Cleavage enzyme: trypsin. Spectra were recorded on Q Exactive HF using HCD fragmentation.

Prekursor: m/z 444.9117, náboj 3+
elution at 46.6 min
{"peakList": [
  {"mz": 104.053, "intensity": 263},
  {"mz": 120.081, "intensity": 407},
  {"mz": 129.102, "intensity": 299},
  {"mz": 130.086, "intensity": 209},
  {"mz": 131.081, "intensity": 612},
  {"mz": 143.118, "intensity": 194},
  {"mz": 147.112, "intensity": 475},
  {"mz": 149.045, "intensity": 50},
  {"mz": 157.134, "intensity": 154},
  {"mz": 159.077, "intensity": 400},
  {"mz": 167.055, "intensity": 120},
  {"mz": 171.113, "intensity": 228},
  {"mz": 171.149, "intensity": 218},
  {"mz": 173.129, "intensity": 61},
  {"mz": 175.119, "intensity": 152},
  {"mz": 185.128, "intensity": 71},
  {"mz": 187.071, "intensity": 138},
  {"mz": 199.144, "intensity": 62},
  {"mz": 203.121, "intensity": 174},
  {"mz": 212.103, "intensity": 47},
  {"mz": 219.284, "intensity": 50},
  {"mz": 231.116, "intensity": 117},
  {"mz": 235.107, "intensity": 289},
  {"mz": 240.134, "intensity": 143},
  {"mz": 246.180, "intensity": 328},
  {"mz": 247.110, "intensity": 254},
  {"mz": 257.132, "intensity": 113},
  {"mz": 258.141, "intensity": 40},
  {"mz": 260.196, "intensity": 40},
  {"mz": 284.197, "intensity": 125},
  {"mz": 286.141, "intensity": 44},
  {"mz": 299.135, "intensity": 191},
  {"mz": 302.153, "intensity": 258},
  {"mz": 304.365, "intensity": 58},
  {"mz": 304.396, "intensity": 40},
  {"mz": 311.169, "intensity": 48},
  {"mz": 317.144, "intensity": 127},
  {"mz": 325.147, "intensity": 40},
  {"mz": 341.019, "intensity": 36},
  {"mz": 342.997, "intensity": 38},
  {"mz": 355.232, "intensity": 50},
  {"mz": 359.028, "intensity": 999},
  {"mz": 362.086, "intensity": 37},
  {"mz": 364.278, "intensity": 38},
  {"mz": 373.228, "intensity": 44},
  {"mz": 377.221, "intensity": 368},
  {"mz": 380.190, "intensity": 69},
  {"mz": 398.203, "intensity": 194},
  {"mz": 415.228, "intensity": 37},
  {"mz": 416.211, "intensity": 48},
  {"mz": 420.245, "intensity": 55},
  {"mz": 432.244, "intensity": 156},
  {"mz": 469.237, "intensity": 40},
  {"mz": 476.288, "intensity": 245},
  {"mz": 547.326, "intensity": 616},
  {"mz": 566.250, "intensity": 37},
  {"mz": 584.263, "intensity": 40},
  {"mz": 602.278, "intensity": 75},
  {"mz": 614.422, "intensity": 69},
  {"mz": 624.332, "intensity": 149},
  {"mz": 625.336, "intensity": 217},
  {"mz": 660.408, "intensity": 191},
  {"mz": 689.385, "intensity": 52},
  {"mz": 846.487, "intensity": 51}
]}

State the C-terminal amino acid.
The residue is lysine (K).

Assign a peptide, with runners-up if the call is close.
SAGTVADALAVMVK
Estimated probability: 0.99
Other possibilities: nothing close

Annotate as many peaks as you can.
y1 = 147.112 | y2 = 246.180 | y3 = 377.221 | y4 = 476.288 | y5 = 547.326 | y6 = 660.408 | b2 = 159.077 | b4 = 317.144 | b5 = 416.211 | b7 = 602.278 | y1-H2O = 129.102 | y1-NH3 = 130.086 | y8-NH3 2+ = 415.228 | b4-H2O = 299.135 | b5-H2O = 398.203 | b6-H2O = 469.237 | b7-H2O = 584.263 | a2 = 131.081 | internal-VA-CO = 143.118 | internal-AL-CO = 157.134 | internal-VA = 171.113 | internal-AL = 185.128 | internal-AD = 187.071 | internal-VM-CO = 203.121 | internal-VM = 231.116 | internal-LAV = 284.197 | internal-VAD = 286.141 | internal-AVM = 302.153 | internal-ALAV = 355.232 | M immonium = 104.053

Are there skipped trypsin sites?
Zero missed sites.